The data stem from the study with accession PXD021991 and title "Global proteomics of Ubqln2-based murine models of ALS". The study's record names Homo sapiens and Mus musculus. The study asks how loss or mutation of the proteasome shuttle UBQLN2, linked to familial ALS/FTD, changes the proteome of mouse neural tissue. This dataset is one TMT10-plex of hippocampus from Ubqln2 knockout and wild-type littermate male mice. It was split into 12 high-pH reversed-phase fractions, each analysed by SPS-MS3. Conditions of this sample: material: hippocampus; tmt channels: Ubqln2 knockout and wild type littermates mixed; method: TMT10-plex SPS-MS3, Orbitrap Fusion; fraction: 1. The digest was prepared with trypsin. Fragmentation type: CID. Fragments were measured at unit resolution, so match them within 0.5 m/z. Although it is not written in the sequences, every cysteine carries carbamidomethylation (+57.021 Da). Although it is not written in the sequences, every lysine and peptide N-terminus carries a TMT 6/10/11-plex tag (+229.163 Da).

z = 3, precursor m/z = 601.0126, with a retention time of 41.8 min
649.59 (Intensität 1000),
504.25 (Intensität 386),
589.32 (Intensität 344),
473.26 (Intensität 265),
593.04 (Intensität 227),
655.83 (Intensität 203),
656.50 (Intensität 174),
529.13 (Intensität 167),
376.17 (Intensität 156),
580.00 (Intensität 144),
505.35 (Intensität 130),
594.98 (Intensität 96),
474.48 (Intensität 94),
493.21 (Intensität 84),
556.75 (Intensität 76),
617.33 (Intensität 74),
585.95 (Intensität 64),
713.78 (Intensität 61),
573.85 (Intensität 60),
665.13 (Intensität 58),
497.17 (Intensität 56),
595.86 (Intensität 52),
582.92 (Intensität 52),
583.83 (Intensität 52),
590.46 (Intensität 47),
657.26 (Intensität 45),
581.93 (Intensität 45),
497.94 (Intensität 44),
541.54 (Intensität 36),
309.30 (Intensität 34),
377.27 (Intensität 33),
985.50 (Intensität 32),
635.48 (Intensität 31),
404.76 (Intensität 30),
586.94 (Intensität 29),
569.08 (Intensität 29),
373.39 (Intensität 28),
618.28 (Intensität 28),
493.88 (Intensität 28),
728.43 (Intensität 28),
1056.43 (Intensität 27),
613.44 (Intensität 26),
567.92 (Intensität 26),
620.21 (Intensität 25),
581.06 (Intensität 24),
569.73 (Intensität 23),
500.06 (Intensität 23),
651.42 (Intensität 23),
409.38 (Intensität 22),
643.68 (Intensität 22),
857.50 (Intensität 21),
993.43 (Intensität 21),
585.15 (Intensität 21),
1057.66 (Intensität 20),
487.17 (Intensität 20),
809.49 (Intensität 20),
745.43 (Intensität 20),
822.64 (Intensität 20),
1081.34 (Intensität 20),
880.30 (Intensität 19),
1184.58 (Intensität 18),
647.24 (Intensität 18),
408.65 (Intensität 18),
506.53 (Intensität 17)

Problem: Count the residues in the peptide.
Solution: The peptide is 12 residues long.

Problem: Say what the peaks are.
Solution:
| m/z | ion |
|---|---|
| 376.17 | y1 |
| 377.27 | y1 13C |
| 473.26 | y6++ |
| 493.21 | b7++ |
| 504.25 | y2 |
| 505.35 | y2 13C |
| 529.13 | b8++ |
| 593.04 | b9++ |
| 613.44 | b4 |
| 617.33 | y3 |
| 618.28 | y3 13C |
| 649.59 | b10++ |
| 745.43 | y4 |
| 985.50 | b7 |
| 1056.43 | b8 |
| 1184.58 | b9 |

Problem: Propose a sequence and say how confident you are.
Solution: NVVADQEAQIQK
Assignment confidence: almost certain

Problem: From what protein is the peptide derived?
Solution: Golgin subfamily A member 1 (Golga1, Q9CW79, Mus musculus), residues 375 to 386.

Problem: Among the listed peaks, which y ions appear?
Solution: y1, y2, y3, y4 and y6.

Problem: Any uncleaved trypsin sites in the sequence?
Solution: Missed cleavages: none.

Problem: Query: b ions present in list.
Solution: b4, b7, b8, b9 and b10.